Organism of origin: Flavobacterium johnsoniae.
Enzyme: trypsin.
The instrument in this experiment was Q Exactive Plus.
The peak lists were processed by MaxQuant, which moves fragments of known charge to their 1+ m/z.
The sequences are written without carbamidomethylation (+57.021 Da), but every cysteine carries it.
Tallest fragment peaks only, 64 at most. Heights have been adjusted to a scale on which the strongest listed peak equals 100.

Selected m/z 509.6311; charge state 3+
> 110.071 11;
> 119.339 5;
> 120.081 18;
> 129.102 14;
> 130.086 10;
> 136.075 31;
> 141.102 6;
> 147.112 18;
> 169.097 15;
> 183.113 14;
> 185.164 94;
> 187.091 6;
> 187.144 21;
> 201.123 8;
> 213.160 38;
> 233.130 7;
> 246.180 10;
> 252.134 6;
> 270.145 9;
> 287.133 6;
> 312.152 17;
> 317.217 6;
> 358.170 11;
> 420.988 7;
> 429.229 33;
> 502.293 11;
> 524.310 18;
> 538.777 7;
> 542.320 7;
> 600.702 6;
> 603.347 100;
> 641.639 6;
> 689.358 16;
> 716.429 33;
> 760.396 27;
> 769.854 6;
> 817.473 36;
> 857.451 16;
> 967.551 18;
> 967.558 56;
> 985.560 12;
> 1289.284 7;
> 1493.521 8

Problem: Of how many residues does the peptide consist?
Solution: Residues: 15.

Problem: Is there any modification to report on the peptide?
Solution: None.

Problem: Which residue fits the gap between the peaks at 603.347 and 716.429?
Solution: The residue mass of leucine or isoleucine (L/I) is 113.084, which matches the gap of 113.082.

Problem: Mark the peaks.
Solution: 147.112 y1 +K, 246.180 y2 +V, 317.217 y3 +A, 502.293 y5 +NA, 603.347 y6 +T, 716.429 y7 +I, 817.473 y8 +T, 985.560 y10 +PA, 213.160 b2 +VI, 542.320 b5 +LSE, 129.102 y1-H2O, 130.086 y1-NH3, 967.558 y10-H2O, 524.310 b5-H2O, 185.164 a2, 141.102 internal PA-CO, 169.097 internal PA, 183.113 internal LS-H2O, 201.123 internal LS, 252.134 internal PAT-H2O, 270.145 internal PAT, 287.133 internal TNA, 358.170 internal TNAA

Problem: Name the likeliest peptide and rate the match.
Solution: VILSEPATITNAAVK - firm

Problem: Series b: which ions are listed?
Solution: b2 and b5.

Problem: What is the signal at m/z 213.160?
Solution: The peak at m/z 213.160 belongs to b2, i.e. the first 2 residues (VI), charge 1+.

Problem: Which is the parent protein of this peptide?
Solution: T9SS type B sorting domain-containing protein (Fjoh_4934, A5FA40), residues 613 to 627.

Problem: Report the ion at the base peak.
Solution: At m/z 603.347 the ion is y6, which denotes the last 6 residues (TNAAVK), charge 1+.